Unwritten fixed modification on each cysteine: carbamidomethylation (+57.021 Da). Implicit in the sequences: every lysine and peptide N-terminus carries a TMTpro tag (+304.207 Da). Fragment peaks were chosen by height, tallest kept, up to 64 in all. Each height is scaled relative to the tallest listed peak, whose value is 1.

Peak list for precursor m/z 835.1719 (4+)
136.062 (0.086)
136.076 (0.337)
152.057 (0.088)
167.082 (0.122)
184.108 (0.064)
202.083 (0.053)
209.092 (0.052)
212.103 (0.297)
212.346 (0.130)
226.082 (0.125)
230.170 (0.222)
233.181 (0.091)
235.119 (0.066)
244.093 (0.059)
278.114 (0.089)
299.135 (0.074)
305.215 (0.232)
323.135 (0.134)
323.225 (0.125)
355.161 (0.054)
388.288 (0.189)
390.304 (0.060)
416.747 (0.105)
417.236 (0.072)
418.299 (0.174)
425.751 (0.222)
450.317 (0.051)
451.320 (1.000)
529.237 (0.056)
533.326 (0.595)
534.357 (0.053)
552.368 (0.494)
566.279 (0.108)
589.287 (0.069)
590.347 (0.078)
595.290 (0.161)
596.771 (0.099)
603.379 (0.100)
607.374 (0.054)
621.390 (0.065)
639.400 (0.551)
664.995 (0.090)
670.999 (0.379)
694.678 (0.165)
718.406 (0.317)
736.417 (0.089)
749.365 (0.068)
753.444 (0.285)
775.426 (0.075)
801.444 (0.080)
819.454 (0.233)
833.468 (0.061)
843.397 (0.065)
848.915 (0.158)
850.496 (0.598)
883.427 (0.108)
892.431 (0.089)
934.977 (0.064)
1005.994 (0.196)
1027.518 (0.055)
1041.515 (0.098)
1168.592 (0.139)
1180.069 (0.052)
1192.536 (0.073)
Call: LDGQTPHDERQDSINAYNEPNSTK - 0.99
Mods: only the fixed ones; Elemental formula: C128[13C]14H223N37[15N]4O51; Error: +3.5 ppm; Share of listed intensity explained: 78%; Bond coverage: 16 of 23; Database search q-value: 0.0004; Species: Mus musculus; Measured neutral mass: 3336.658 Da
Fragment ions: 451.32 [y1] | 552.37 [y2] | 639.40 [y3] | 753.44 [y4] | 850.50 [y5] | 425.75 [y5(2+)] | 418.30 [b1] | 533.33 [b2] | 590.35 [b3] | 718.41 [b4] | 819.45 [b5] | 1168.59 [b8] | 848.92 [b12(2+)] | 566.28 [b12(3+)] | 892.43 [b13(2+)] | 595.29 [b13(3+)] | 1005.99 [b15(2+)] | 671.00 [b15(3+)] | 1041.52 [b16(2+)] | 694.68 [b16(3+)] | 1180.07 [b18(2+)] | 534.36 [y2-18] | 621.39 [y3-18] | 736.42 [y4-17] | 833.47 [y5-17] | 416.75 [y5-18(2+)] | 417.24 [y5-17(2+)] | 801.44 [b5-18] | 883.43 [b13-18(2+)] | 390.30 [a1] | 184.11 [internal PN-28] | 202.08 [internal NS] | 212.10 [internal PN] | 235.12 [internal PH] | 244.09 [internal QD] | 278.11 [internal YN] | 299.14 [internal PNS] | 529.24 [internal DERQ] | 136.08 [imm(Y)] | 305.22 [intact tag]

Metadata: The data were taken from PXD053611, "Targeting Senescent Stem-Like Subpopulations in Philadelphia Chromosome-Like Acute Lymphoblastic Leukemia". Species sampled: Mus musculus. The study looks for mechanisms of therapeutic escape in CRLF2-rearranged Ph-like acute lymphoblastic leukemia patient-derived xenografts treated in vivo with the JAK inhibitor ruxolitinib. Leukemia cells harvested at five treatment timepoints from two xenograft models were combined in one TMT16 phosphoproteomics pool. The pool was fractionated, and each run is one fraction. Cleaved with trypsin. Acquired on Q Exactive HF with HCD.